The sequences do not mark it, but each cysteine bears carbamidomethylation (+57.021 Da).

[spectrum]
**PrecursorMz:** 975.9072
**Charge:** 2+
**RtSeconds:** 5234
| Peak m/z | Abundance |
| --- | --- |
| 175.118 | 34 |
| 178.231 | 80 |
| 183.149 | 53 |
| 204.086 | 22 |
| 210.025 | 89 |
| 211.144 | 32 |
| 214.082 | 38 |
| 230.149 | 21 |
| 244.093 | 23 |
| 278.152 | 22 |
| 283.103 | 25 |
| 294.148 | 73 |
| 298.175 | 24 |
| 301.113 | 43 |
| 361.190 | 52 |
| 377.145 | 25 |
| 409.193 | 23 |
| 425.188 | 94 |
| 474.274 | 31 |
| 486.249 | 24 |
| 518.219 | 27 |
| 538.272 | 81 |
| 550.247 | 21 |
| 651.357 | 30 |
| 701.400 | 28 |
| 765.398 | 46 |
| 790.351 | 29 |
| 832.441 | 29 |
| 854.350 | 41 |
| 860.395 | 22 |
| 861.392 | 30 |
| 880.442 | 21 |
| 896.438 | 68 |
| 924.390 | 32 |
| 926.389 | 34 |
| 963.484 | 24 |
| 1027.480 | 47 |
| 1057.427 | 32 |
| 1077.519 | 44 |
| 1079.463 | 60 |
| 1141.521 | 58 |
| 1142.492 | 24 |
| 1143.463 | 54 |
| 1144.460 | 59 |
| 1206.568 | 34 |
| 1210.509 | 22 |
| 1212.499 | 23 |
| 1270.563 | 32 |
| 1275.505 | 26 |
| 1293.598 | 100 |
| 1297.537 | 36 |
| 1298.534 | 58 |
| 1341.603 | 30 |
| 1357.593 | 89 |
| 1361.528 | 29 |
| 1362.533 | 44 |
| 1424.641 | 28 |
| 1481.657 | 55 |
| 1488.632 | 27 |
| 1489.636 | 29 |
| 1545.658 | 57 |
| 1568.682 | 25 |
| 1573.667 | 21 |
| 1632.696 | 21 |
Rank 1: GSSSSGMSENMMNMLLM(ox)K (prob. 65%) or GSSSSGMSENMMNM(ox)LLMK (prob. 30%)
Precursor neutral mass: 1949.800 Da
Peak labels (top candidate):
y11-CH4SO	1293.598
y11	1357.593
y2	294.148
y7	896.438
y9	1141.521
y13	1545.658
y13-CH4SO	1481.657
y8	1027.480
y6	765.398
y9-CH4SO	1077.519
b4-H2O	301.113
b3-H2O	214.082
y10-CH4SO	1206.568
y10	1270.563
y5	651.357
y12+i	1489.636
y7-CH4SO	832.441
y6-CH4SO	701.400
y12-CH4SO	1424.641
y12	1488.632
y14-CH4SO	1568.682
y8-CH4SO	963.484
y2-CH4SO	230.149
y14	1632.696

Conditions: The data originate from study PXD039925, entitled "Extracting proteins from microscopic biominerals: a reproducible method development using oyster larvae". Derived from Magallana hongkongensis. Sample details: material: larval shell; time: larva. Peptides were produced with trypsin as the protease. Acquisition details: instrument Orbitrap Fusion Lumos, fragmentation HCD.